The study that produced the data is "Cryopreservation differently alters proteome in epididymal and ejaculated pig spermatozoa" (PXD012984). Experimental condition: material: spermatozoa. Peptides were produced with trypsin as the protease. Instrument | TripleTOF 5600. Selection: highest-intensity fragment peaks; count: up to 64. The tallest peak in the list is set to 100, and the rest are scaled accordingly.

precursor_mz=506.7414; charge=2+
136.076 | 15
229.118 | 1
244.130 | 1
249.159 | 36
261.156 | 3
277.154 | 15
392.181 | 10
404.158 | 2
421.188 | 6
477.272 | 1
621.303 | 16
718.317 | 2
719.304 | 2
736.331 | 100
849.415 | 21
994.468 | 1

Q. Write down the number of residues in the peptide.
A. Peptide length = 8 residues.

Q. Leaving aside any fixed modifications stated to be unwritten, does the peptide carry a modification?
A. Yes. The peptide carries the following: carbamidomethylation on C6.

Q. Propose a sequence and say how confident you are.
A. {"YLDLSC(cam)NK": "high, 99%"}

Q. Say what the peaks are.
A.
136.076  imm. Y
229.118  internal LD
244.130  y2-NH3
249.159  a2
261.156  y2
277.154  b2
392.181  b3
404.158  y3-NH3
421.188  y3
621.303  y5
718.317  y6-H2O
719.304  y6-NH3
736.331  y6
849.415  y7

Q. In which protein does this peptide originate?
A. Leucine-rich repeat-containing protein 37A (A0A480VF63), residues 1254 to 1261 (other genes whose proteins hold it: 16).

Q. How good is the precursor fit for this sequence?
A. The m/z calculates to 506.7420, so the error is -1.3 ppm.

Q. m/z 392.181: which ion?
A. m/z: 392.181 | Ion: b3 | Description: the first 3 residues (YLD), charge 1+